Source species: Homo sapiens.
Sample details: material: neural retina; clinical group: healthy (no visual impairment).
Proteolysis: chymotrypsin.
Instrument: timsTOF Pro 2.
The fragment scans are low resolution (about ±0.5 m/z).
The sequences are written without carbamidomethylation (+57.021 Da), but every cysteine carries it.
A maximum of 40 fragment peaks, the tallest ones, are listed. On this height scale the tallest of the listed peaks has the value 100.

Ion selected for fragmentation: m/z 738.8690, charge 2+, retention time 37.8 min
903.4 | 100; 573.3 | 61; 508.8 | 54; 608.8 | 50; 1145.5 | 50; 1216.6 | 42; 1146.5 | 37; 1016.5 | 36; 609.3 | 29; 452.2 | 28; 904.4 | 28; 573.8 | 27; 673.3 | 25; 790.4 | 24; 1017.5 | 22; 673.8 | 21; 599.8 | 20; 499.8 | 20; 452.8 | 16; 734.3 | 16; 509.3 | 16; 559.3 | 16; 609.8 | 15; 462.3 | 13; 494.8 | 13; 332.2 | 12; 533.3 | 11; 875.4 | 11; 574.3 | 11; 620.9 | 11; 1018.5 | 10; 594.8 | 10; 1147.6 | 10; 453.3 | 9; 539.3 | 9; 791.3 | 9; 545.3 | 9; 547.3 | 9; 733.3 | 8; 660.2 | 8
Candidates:
- DQRFGEGLLEAEL (0.99)
PTMs: none; Chemical formula: C64H101N17O23; Monoisotopic mass: 1475.7256 Da; Mass error: -1.5 ppm; Bond coverage: 7 of 12; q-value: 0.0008; Protein match: Heat shock protein beta-6 (HSPB6, O14558); Protein positions: 30-42
Fragment annotation: [(332.2, "y3"), (574.3, "y5"), (547.3, "b4"), (733.3, "b6"), (790.4, "b7"), (903.4, "b8"), (452.2, "b8²⁺"), (1016.5, "b9"), (508.8, "b9²⁺"), (1145.5, "b10"), (573.3, "b10²⁺"), (1216.6, "b11"), (608.8, "b11²⁺"), (875.4, "a8"), (791.3, "b7 isotope"), (904.4, "b8 isotope"), (1017.5, "b9 isotope"), (1146.5, "b10 isotope")]